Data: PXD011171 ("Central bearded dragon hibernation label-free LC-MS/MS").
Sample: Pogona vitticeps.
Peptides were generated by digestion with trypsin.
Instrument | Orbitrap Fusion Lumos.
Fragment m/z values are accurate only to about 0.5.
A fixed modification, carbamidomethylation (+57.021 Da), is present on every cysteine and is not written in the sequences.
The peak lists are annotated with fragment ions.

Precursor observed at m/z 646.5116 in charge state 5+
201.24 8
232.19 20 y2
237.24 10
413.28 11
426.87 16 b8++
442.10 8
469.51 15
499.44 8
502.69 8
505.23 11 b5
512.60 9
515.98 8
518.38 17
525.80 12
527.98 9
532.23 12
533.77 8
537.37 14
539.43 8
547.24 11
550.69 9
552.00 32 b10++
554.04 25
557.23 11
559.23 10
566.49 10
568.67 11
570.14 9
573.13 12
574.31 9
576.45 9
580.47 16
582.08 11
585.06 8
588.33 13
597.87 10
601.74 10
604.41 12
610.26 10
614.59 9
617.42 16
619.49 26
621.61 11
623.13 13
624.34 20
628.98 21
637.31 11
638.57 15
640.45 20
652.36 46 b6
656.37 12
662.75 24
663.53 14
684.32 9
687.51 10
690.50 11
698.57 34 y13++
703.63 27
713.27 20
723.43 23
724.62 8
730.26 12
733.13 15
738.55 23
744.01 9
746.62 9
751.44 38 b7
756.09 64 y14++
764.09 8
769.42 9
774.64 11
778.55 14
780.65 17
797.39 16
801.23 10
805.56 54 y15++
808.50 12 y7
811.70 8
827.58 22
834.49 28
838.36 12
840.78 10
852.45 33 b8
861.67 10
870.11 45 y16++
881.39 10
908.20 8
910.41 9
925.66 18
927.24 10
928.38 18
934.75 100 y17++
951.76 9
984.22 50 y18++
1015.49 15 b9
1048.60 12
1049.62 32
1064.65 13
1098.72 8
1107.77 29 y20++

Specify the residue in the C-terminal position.
The residue is arginine (R).

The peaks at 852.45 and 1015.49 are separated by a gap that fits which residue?
Peak-to-peak difference 163.04; matches tyrosine (Y), residue mass 163.06.

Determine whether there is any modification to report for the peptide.
The answer is no.

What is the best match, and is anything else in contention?
SRGFGFVTYSCVEEVDASMAARPHKVDGR 99%

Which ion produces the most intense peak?
m/z 934.75: y17++, the last 17 residues (EEVDASMAARPHKVDGR), charge 2+.